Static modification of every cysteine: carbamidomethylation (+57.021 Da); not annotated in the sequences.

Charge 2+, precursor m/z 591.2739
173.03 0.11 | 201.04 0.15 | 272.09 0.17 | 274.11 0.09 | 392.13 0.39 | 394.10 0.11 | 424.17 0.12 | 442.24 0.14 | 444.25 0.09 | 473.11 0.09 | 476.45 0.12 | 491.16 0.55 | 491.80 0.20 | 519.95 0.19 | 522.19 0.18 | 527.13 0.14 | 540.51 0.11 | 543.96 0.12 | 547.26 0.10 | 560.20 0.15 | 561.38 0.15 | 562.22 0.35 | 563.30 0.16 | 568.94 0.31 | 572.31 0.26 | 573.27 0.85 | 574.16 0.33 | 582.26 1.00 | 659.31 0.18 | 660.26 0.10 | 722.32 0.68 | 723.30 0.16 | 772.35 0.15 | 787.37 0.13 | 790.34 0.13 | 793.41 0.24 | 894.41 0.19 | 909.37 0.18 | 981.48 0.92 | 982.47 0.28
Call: TVSTACGLGCR, probability 99%
Elemental formula: C45H80N16O17S2
Precursor mass error: +0.3 ppm
Bonds covered: 6 of 10
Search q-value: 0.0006
Protein match: Uncharacterized protein (MXAN_4524, Q1D3T1)
Residues: 159-169
Neutral mass: 1180.533 Da
Order not fixed by the main ion series: T1-V2, G7-L8, G9-R11
Peak identities: 173.03 is a2; 201.04 is b2; 392.13 is y3; 442.24 is b5-H2O; 491.16 is y9++; 562.22 is y5; 563.30 is y5 M+1; 582.26 is precursor-H2O++; 659.31 is b7-H2O; 722.32 is y6; 723.30 is y6 M+1; 772.35 is b8-H2O; 790.34 is b8; 793.41 is y7; 894.41 is y8; 981.48 is y9; 982.47 is y9 M+1

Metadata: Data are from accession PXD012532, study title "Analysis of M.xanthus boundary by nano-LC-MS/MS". Sample species: Myxococcus xanthus DK 1622. Sample conditions: strain: DK1622; material: colony cells from interaction zone; medium: CTT agar (1.5%); pairing: wild type with wild type (non-boundary); genotype: wild type. The peptides result from digestion with trypsin. Instrument and fragmentation method: LTQ Orbitrap Velos, CID. Low-resolution MS/MS; allow 0.5 m/z on fragment masses.